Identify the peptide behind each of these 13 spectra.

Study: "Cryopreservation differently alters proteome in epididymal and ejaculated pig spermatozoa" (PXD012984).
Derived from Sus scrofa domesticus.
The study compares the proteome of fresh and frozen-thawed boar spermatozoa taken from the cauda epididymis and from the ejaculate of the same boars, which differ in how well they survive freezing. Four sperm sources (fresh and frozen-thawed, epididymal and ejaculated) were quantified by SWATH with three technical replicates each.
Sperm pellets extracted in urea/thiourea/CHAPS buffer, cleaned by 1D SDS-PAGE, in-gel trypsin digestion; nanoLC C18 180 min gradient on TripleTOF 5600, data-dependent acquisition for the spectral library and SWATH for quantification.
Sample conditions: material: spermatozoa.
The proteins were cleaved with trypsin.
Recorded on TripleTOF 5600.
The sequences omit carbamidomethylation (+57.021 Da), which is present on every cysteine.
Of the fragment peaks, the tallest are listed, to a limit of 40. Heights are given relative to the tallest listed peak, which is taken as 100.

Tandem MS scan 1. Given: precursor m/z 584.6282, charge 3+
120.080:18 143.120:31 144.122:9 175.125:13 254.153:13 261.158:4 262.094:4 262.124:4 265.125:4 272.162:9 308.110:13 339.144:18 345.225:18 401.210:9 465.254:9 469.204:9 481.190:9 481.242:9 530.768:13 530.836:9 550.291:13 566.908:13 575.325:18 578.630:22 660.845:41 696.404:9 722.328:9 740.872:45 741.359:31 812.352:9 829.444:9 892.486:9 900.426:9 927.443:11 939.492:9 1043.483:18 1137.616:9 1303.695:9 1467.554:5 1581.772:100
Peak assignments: Imm-F 120.080, a(2) 143.120, a(2) iso1 144.122, b(3)-18 254.153, FL internal 261.158, b(3) 272.162, CF internal 308.110, y(3) 345.225, y(8)(2+) 481.242, y(9)(2+) 530.768, y(5) 575.325, prec-18(3+) 578.630, y(11)(2+) 660.845, y(12)(2+) 740.872, y(13) 1581.772
Interpretation: GITCFLVDRDTEGLR
Posterior probability: 0.99
Share of listed intensity explained: 58%
Cleavages seen: 7 of 14
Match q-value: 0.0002

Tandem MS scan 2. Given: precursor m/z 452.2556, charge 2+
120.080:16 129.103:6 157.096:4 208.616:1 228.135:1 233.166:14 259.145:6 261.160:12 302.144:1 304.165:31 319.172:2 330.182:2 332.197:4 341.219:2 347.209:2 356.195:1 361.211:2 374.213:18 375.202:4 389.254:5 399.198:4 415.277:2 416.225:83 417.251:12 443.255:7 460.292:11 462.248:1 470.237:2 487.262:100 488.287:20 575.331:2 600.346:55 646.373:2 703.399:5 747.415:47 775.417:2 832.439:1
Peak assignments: Imm-F 120.080, a(2) 129.103, b(2) 157.096, y(4)(2+) 208.616, FL-28 internal 233.166, FL internal 261.160, y(3)-17 302.144, b(3) 304.165, y(3) 319.172, FLA internal 332.197, y(7)(2+) 374.213, a(4) 389.254, y(4)-17 399.198, y(4) 416.225, b(4) 417.251, prec-18(2+) 443.255, a(5) 460.292, y(5)-17 470.237, y(5) 487.262, b(5) 488.287, y(6) 600.346, y(7) 747.415
Interpretation: GVFLAPSGR
Posterior probability: 0.99
Share of listed intensity explained: 93%
Cleavages seen: 5 of 8
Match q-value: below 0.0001

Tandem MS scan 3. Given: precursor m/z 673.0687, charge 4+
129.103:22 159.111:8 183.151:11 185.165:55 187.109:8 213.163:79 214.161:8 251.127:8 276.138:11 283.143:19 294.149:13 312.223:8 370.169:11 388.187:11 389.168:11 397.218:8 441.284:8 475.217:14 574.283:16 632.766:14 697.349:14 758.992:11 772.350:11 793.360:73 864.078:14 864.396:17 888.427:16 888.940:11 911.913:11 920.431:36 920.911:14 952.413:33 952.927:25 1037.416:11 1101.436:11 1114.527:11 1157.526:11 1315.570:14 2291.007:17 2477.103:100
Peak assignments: y(1)-18 129.103, a(2) 185.165, VS internal 187.109, b(2) 213.163, y(2)-18 276.138, y(2) 294.149, b(3) 312.223, SDGK internal 388.187, VSSD internal 389.168, y(9)(2+) 632.766, y(20)(3+) 793.360, y(22)(3+) 864.078, y(15)(2+) 952.413, y(8) 1101.436, y(19) 2291.007, y(21) 2477.103
Interpretation: VLVSSDGKPLADKDYCNEEM[Oxidation]KM[Oxidation]K
Posterior probability: 0.90
Share of listed intensity explained: 60%
Cleavages seen: 8 of 22
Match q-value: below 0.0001

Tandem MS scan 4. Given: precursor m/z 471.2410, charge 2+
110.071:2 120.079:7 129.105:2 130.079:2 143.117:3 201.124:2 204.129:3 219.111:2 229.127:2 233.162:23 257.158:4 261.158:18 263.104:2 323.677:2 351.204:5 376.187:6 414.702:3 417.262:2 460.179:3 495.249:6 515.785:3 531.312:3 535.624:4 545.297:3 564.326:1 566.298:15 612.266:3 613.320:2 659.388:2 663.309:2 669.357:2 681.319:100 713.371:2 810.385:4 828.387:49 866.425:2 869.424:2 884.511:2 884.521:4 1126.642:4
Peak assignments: Imm-F 120.079, a(2) 233.162, b(2) 261.158, FD internal 263.104, y(3) 351.204, b(3) 376.187, y(8)(2+) 414.702, y(5) 495.249, y(6) 566.298, y(7)-18 663.309, y(7) 681.319, y(8)-18 810.385, y(8) 828.387
Interpretation: IFDAGSFGK
Posterior probability: 0.99
Share of listed intensity explained: 79%
Cleavages seen: 5 of 8
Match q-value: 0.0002

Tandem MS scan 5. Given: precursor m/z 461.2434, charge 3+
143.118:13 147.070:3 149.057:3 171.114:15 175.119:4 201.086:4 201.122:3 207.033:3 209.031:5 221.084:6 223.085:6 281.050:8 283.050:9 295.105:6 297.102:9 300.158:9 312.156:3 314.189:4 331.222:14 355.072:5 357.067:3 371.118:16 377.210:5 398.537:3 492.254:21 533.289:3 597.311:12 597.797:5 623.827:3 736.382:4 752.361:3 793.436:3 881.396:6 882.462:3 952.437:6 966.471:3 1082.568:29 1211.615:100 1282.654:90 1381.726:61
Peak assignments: a(2) 143.118, b(2) 171.114, y(1) 175.119, AE internal 201.086, VT internal 201.122, b(3) 300.158, y(2)-17 314.189, y(2) 331.222, y(6)(2+) 377.210, y(8)(2+) 492.254, y(10)-18(2+) 597.311, y(10)-17(2+) 597.797, y(6)-17 736.382, y(7) 882.462, y(8)-17 966.471, y(9) 1082.568, y(10) 1211.615, y(11) 1282.654, prec 1381.726
Interpretation: VAEVTEAHVDRR
Posterior probability: 0.99
Share of listed intensity explained: 78%
Cleavages seen: 8 of 11
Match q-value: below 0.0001

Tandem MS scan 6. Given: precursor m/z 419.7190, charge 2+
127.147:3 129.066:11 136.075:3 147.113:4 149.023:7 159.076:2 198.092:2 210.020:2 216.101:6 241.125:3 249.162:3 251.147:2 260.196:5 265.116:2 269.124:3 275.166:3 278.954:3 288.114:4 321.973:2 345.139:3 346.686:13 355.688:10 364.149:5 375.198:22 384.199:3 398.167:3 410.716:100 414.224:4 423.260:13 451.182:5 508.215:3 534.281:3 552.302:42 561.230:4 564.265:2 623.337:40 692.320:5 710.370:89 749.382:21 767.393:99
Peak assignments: b(2) 129.066, Imm-Y 136.075, y(1) 147.113, SA internal 159.076, b(3) 216.101, y(2) 260.196, b(4)-18 269.124, GSAE internal 345.139, y(6)-18(2+) 346.686, y(6)(2+) 355.688, AEY internal 364.149, y(7)-18(2+) 375.198, y(7)(2+) 384.199, b(5)-18 398.167, prec-18(2+) 410.716, y(3) 423.260, SAEY internal 451.182, y(4) 552.302, b(6)-18 561.230, y(5) 623.337, b(7) 692.320, y(6) 710.370, y(7)-18 749.382, y(7) 767.393
Interpretation: AGSAEYIK
Posterior probability: 0.99
Share of listed intensity explained: 91%
Cleavages seen: 7 of 7
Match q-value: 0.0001

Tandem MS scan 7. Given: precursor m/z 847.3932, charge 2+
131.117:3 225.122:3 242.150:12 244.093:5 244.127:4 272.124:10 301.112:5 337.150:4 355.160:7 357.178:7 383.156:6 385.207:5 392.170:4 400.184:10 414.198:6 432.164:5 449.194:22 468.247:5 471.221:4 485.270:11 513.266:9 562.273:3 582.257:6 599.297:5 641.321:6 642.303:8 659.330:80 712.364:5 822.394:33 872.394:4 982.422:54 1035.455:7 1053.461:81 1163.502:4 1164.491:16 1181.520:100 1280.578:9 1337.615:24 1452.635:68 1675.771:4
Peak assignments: b(2)-17 225.122, b(2) 242.150, QD internal 244.093, DGV internal 272.124, QDG internal 301.112, b(3) 357.178, y(3) 392.170, QDGV internal 400.184, b(4) 414.198, y(4)-17 432.164, y(4) 449.194, a(5) 485.270, b(5) 513.266, y(5) 562.273, b(6) 641.321, y(6)-17 642.303, y(6) 659.330, b(7) 712.364, y(7) 822.394, b(8) 872.394, y(8) 982.422, b(9) 1035.455, y(9) 1053.461, y(10)-17 1164.491, y(10) 1181.520, y(11) 1280.578, y(12) 1337.615, y(13) 1452.635
Interpretation: LQDGVQACYPIGCGR
Posterior probability: 0.99
Share of listed intensity explained: 92%
Cleavages seen: 11 of 14
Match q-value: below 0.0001

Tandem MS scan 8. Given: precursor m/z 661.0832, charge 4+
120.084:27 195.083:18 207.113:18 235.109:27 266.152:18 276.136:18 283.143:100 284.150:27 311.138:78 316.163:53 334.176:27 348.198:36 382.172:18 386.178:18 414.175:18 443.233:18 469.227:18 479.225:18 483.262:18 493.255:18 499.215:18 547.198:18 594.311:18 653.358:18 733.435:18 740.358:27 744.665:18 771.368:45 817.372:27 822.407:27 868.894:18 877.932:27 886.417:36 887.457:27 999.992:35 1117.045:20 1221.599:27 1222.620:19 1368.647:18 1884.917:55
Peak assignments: SF-28 internal 207.113, SF internal 235.109, QF internal 276.136, a(2) 283.143, b(2) 311.138, FVS-18 internal 316.163, FVS internal 334.176, y(7)(2+) 386.178, FHE internal 414.175, b(4)-18 479.225, y(5) 483.262, y(6)-17 594.311, y(13)-17(2+) 740.358, y(7) 771.368, y(14)(2+) 822.407, y(15)(2+) 886.417, y(11) 1221.599, y(12) 1368.647, y(16) 1884.917
Interpretation: YFVSFIIQFQFHEALCQAAGHK
Posterior probability: 0.90
Share of listed intensity explained: 58%
Cleavages seen: 8 of 21
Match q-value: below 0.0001

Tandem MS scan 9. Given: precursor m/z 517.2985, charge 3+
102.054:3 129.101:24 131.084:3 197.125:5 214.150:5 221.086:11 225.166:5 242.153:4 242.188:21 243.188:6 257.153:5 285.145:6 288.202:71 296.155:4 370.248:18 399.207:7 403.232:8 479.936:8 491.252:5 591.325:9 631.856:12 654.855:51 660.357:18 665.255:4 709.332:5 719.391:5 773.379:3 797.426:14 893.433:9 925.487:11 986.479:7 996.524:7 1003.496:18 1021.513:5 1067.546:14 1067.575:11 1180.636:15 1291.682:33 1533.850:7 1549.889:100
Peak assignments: Imm-E 102.054, QL internal 242.153, b(2) 242.188, y(2) 288.202, b(3) 370.248, y(3) 403.232, b(11)(2+) 631.856, y(11)(2+) 654.855, y(5) 660.357, y(6) 797.426, y(7) 925.487, y(8) 996.524, y(9) 1067.546, y(10) 1180.636, y(11)-17 1291.682, prec 1549.889
Interpretation: LKQLAAQHEKDLR
Posterior probability: 0.99
Share of listed intensity explained: 70%
Cleavages seen: 9 of 12
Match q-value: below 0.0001

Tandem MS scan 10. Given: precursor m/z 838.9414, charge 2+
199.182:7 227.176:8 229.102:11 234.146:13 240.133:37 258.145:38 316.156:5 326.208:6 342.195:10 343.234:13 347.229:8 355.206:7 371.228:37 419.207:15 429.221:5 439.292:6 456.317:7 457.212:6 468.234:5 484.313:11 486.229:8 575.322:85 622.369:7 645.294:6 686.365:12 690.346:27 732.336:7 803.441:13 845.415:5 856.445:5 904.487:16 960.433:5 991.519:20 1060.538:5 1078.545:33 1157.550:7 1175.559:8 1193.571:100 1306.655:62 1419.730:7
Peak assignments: LL-28 internal 199.182, LL internal 227.176, PM internal 229.102, y(2) 234.146, b(3)-18 240.133, b(3) 258.145, a(4) 343.234, y(3) 347.229, b(4) 371.228, a(5) 456.317, IDPM internal 457.212, b(5) 484.313, y(5) 575.322, b(7) 686.365, y(6) 690.346, y(7) 803.441, b(9)-18 856.445, y(8) 904.487, y(9) 991.519, y(10)-18 1060.538, y(10) 1078.545, y(11)-18 1175.559, y(11) 1193.571, y(12) 1306.655, y(13) 1419.730
Interpretation: GSLLIDSSTIDPMISK
Posterior probability: 0.99
Share of listed intensity explained: 85%
Cleavages seen: 11 of 15
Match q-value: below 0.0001

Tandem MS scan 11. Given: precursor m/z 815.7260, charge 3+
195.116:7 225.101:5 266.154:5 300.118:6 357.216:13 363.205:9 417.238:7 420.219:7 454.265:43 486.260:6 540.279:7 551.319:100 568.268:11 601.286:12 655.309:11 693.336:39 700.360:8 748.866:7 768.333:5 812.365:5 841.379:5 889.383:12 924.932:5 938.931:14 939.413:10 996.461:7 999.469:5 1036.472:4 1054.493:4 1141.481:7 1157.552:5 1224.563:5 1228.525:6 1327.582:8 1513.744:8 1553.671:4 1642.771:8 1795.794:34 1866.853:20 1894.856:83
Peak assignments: HS internal 225.101, b(3)-18 300.118, y(4) 357.216, PPPA internal 363.205, y(5) 454.265, a(5) 540.279, y(6) 551.319, b(5) 568.268, b(6) 655.309, b(15)-18(2+) 768.333, b(16)(2+) 841.379, b(18)-18(2+) 889.383, b(19)-18(2+) 938.931, b(19)-17(2+) 939.413, b(20)(2+) 996.461, y(21)-17(2+) 999.469, b(10)-18 1036.472, b(10) 1054.493, b(24)(2+) 1157.552, b(12)-18 1224.563, b(15) 1553.671, b(18) 1795.794, b(19) 1894.856
Interpretation: ETSLHSPSNTSTSHSQGGVPPPAGI
Posterior probability: 0.90
Share of listed intensity explained: 71%
Cleavages seen: 10 of 24
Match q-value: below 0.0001

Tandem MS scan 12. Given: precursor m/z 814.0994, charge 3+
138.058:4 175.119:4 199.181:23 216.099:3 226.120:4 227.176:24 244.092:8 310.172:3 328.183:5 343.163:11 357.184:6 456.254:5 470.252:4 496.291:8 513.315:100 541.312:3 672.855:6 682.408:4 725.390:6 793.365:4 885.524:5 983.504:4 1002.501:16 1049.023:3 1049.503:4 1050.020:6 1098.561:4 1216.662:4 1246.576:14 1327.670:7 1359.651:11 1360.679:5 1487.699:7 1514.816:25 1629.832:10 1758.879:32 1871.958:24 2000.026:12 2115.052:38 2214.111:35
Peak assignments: y(1) 175.119, a(2) 199.181, QS internal 216.099, PQ internal 226.120, b(2) 227.176, DQ internal 244.092, VDQ internal 343.163, y(4)-17 496.291, y(4) 513.315, y(11)(2+) 672.855, b(6) 682.408, y(6) 725.390, b(9) 983.504, y(18)-18(2+) 1049.023, y(18)-17(2+) 1049.503, y(19)-18(2+) 1098.561, y(10) 1216.662, y(11)-17 1327.670, y(13) 1514.816, y(14) 1629.832, y(15) 1758.879, y(16) 1871.958, y(17) 2000.026, y(18) 2115.052, y(19) 2214.111
Interpretation: ILVDQIEDGIQSTFRPDPQLR
Posterior probability: 0.99
Share of listed intensity explained: 80%
Cleavages seen: 13 of 20
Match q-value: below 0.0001

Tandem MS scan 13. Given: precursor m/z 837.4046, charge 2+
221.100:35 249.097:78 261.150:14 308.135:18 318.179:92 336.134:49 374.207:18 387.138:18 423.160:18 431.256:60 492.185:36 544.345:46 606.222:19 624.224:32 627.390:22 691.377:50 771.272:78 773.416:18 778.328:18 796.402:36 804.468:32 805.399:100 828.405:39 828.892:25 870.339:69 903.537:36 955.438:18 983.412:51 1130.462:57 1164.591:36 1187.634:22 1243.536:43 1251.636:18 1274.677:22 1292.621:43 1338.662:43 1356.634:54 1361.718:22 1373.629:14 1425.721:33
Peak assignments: a(2) 221.100, b(2) 249.097, a(3) 308.135, y(3) 318.179, b(3) 336.134, IM[Oxidation]L internal 374.207, b(4) 423.160, y(4) 431.256, b(5)-18 492.185, y(5) 544.345, b(6)-18 606.222, y(6) 691.377, b(7) 771.272, y(7) 804.468, prec-64(2+) 805.399, prec-18(2+) 828.405, prec-17(2+) 828.892, b(8) 870.339, y(8) 903.537, b(9) 983.412, b(10) 1130.462, y(10) 1164.591, b(11) 1243.536, y(11) 1251.636, y(12)-64 1274.677, b(12)-64 1292.621, y(12) 1338.662, b(12) 1356.634, y(13) 1425.721
Interpretation: [Gln->pyro-Glu]-QHSSSNM[Oxidation]VIM[Oxidation]LIGNK
Posterior probability: 0.99
Share of listed intensity explained: 85%
Cleavages seen: 10 of 14
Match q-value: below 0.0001